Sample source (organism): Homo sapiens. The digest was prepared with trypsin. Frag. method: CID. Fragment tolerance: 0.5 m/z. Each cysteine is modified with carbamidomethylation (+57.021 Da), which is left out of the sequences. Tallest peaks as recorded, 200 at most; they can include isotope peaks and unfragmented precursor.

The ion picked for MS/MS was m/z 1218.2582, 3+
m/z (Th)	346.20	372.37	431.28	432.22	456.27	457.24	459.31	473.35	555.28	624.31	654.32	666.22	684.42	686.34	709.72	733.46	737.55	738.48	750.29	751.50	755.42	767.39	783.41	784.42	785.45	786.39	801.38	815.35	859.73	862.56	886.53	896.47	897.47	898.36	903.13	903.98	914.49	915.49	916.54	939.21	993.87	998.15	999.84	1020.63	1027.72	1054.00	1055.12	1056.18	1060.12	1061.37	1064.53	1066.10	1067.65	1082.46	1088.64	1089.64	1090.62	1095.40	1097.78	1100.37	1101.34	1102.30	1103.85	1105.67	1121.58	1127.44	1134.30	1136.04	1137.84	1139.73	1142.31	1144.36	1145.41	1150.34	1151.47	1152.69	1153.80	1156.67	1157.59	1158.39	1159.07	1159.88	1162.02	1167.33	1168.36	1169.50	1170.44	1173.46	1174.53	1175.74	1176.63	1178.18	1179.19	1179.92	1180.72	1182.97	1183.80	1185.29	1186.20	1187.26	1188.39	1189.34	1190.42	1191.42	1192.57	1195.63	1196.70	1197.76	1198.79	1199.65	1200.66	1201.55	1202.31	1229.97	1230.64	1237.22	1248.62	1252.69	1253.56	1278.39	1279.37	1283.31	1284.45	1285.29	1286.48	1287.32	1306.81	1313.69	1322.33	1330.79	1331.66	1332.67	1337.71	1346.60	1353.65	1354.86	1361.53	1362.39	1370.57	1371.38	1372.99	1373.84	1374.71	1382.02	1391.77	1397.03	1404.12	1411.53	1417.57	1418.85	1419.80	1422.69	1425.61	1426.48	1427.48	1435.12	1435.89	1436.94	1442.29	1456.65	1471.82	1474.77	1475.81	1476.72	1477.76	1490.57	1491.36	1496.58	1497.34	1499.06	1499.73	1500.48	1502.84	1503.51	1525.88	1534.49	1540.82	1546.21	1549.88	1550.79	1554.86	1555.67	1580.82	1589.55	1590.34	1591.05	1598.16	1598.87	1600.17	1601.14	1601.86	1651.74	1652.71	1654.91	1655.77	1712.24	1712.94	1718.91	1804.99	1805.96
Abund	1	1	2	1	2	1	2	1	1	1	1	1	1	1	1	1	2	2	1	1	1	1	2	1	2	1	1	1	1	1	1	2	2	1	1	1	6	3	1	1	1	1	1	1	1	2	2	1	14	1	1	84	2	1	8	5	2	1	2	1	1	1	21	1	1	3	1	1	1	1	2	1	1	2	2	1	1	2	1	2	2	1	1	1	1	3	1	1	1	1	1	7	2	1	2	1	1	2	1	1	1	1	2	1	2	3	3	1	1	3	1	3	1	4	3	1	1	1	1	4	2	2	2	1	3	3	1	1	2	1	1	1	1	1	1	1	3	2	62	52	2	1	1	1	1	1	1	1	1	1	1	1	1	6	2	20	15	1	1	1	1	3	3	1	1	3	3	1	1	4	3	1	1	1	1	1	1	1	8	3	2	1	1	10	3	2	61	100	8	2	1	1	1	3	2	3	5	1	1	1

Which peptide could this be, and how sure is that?
VMDLPTQEPALGTTCYASGWGSIEPEEFLTPKK
Confidence: near certain, 99%

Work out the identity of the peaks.
y25^2 at 1370.57, y29^2 at 1598.16, y26^2 at 1435.12, y29-17^2 at 1589.55, y9 at 1088.64, b8 at 914.49, y9 iso1 at 1089.64, y27^2 at 1499.06, b8 iso1 at 915.49, y10-18 at 1199.65, y23^2 at 1286.48, b11 at 1195.63, y13 iso1 at 1475.81, y13 at 1474.77, b24^2 at 1283.31, y10-18 iso1 at 1200.66

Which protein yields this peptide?
Prostate-specific antigen (KLK3, P07288), residues 138 to 170.

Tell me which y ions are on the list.
y9, y13, y23, y25, y26, y27 and y29.

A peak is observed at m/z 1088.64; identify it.
The ion at m/z 1088.64 is y9, corresponding to the last 9 residues (PEEFLTPKK), charge 1+.